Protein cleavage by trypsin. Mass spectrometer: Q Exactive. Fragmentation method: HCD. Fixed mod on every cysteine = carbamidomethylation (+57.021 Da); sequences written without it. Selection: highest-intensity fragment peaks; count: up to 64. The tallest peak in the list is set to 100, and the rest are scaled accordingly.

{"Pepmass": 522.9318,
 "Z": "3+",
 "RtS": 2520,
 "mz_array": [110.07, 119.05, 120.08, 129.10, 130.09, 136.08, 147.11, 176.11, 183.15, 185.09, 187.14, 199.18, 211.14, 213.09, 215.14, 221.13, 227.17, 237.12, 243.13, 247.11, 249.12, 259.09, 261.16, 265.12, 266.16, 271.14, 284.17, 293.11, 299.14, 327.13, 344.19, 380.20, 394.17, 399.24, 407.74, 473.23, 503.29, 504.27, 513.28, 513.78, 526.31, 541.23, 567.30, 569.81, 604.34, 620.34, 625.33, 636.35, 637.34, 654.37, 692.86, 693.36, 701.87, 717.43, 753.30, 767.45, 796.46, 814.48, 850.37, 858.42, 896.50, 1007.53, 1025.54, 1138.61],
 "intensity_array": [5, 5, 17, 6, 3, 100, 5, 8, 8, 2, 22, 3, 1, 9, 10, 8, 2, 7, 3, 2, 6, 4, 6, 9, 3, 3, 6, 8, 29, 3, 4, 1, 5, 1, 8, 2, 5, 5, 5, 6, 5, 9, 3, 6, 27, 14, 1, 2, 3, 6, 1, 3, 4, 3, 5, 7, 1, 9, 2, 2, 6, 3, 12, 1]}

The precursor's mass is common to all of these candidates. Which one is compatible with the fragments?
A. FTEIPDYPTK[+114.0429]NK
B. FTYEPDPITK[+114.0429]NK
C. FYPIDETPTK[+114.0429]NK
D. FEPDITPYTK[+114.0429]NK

Answer: B (FTYEPDPITK[+114.0429]NK). b and y ions with a match: 5 for A, 12 for B, 4 for C and 4 for D.

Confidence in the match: 99%
What each peak is: 120.08 (immonium F) | 129.10 (y1-H2O) | 130.09 (y1-NH3) | 136.08 (immonium Y) | 147.11 (y1) | 183.15 (int(PI-CO)) | 185.09 (int(PD-CO)) | 187.14 (int(IT-CO)) | 211.14 (int(PI)) | 213.09 (int(PD)) | 215.14 (int(IT)) | 221.13 (a2) | 237.12 (int(TY-CO)) | 247.11 (int(TY-H2O)) | 249.12 (b2) | 261.16 (y2) | 265.12 (int(TY)) | 293.11 (int(YE)) | 394.17 (b3-H2O) | 407.74 (y6++) | 503.29 (y3) | 513.78 (y8++) | 541.23 (b4) | 604.34 (y4) | 717.43 (y5) | 753.30 (b6) | 796.46 (y6-H2O) | 814.48 (y6) | 850.37 (b7)